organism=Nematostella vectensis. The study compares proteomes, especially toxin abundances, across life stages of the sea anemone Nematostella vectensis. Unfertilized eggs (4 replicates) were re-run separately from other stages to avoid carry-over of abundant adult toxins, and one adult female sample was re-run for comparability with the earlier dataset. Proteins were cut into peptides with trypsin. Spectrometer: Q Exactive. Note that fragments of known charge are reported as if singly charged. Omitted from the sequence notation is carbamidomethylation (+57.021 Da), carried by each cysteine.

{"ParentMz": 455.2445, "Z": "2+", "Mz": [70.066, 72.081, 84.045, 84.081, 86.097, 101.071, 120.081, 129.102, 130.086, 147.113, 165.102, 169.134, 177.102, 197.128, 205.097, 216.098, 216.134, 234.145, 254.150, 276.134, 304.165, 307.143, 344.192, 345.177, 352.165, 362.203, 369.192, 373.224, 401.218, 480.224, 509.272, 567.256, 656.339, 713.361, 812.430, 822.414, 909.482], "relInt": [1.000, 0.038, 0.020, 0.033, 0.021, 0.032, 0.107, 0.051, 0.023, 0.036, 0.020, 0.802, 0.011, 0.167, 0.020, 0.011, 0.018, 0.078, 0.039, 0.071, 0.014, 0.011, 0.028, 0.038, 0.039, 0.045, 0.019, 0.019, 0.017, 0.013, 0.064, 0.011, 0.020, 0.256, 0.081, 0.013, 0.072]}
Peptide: PVGFFQSK
Confidence in the match: 99%
Modifications: none
Elemental formula: C44H64N10O11
Precursor error: -1.3 ppm
Cleavages seen: 7 of 7
Species: Nematostella vectensis
Observed mass: 908.474 Da
Peptide ends: one end was not made by the enzyme
Stretches of unproven order: none
Ion assignments: 70.07 = immonium P | 169.13 = a2 | 713.36 = y6 | 197.13 = b2 | 120.08 = immonium F | 812.43 = y7 | 234.15 = y2 | 909.48 = precursor | 276.13 = int. FQ | 509.27 = y4 | 129.10 = y1-18 | 362.20 = y3 | 254.15 = b3 | 352.17 = int. GFF | 345.18 = y3-17 | 72.08 = immonium V | 147.11 = y1 | 84.08 = immonium K-17 | 101.07 = immonium Q | 344.19 = y3-18 | 130.09 = y1-17 | 205.10 = int. GF | 84.05 = immonium Q-17 | 656.34 = y5 | 373.22 = a4 | 216.13 = y2-18 | 401.22 = b4 | 304.17 = int. VGF | 480.22 = int. GFFQ | 216.10 = int. QS | 177.10 = int. GF-28